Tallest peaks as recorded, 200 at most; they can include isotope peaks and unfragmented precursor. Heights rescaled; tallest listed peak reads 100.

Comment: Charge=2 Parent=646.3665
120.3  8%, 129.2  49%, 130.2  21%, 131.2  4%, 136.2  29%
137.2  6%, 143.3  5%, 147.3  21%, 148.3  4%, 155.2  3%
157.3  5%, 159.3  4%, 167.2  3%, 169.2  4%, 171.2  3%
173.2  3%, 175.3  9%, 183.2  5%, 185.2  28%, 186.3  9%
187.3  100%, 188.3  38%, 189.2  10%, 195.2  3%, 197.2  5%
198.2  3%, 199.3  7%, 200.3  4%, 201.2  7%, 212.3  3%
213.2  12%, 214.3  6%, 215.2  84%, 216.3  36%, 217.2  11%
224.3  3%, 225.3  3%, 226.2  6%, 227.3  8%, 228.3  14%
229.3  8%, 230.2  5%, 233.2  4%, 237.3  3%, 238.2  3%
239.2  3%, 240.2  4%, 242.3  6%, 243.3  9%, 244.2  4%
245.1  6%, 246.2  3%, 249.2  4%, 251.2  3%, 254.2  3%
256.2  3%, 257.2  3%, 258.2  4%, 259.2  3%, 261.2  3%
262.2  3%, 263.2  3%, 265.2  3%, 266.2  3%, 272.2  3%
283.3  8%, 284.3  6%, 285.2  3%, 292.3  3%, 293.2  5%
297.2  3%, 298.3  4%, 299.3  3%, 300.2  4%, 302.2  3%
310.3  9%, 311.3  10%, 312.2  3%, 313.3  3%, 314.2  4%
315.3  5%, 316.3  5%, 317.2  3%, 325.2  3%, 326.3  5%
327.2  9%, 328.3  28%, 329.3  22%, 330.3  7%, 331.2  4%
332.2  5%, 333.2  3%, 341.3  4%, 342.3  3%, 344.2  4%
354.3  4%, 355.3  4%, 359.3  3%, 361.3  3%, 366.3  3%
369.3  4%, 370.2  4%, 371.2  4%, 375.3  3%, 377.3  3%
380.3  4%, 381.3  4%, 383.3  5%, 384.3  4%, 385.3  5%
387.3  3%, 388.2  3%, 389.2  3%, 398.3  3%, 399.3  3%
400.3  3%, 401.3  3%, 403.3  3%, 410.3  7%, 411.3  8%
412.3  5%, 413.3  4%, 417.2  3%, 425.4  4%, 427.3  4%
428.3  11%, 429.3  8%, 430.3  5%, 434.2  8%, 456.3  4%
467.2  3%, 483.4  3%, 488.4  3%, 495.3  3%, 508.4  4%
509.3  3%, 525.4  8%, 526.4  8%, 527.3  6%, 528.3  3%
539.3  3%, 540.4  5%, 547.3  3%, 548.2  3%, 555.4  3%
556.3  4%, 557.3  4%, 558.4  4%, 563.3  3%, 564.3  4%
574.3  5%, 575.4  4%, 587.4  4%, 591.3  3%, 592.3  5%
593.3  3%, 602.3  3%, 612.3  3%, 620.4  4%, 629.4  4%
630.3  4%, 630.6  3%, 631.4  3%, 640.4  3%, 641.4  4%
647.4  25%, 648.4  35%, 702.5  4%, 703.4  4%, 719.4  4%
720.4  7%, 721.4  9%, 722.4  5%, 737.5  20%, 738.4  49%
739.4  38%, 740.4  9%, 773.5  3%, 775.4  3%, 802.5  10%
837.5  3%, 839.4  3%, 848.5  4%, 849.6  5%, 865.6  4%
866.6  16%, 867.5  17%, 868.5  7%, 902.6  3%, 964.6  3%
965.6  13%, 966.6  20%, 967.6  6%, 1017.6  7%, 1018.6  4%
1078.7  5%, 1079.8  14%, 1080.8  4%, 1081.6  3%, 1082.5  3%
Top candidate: TLIVKPDNTYK - 99%
PTMs: none | Elemental formula: C59H98N14O18 | Calculated monoisotopic mass: 1290.7184 Da | Error: +0.1 ppm | Share of listed intensity explained: 25% | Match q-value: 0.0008 | Source protein: Calreticulin (409165, A0A7M7GLV6) | Position in protein: 172-182 | Observed mass: 1290.718 Da | Specificity: one end was not made by the enzyme | Order taken from the database: T1-L2, T9-Y10
What each peak is:
m/z 129.2: y1-H2O
m/z 136.2: immonium Y
m/z 147.3: y1
m/z 187.3: a2
m/z 215.2: b2
m/z 310.3: y2 or b3-H2O
m/z 328.3: b3
m/z 411.3: y3
m/z 525.4: y4
m/z 640.4: y5
m/z 737.5: y6
m/z 865.6: y7
m/z 965.6: b9-NH3

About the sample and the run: The sample was taken from Apis mellifera. Conditions of this sample: material: hemocytes; extract: cell-surface tryptic shaving peptides. The digesting enzyme was trypsin. MS instrument: Orbitrap Exploris 240 | fragmentation: HCD. The fragment scans are low resolution (about ±0.5 m/z).